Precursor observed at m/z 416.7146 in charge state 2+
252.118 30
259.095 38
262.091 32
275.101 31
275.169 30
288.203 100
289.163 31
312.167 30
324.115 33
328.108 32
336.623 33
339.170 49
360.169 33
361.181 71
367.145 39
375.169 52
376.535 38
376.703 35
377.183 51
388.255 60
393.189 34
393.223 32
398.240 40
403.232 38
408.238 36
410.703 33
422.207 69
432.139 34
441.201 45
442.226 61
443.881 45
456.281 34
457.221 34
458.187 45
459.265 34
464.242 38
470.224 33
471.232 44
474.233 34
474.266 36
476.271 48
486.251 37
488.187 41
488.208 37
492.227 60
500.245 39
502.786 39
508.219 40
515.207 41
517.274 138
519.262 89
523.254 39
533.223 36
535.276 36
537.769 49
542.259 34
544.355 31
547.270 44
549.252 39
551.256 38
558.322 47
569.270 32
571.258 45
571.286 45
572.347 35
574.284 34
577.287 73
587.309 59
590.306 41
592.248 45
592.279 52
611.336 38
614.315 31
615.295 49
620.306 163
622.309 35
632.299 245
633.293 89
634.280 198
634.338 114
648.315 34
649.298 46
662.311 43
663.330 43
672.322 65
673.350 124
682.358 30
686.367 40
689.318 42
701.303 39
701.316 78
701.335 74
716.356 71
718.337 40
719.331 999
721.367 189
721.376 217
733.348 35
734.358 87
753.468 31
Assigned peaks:
* 288.203 = y2+
* 360.169 = y6++
* 403.232 = y3+
* 432.139 = internal-SDND
* 458.187 = internal-DNDI
* 500.245 = y4-NH3+
* 517.274 = y4+
* 632.299 = y5+
* 701.316 = y6-H2O+
* 719.331 = y6+
Candidates:
#1 ISDNDIR - high
PTMs: none | Elemental formula: C33H57N11O14 | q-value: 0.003

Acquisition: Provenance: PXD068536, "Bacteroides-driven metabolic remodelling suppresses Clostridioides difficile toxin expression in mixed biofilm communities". Species of origin: Phocaeicola dorei CL02T00C15. Sample conditions: strain: CL02T00C15; medium: SAB+ broth. The protease used was trypsin. Instrument = timsTOF Pro.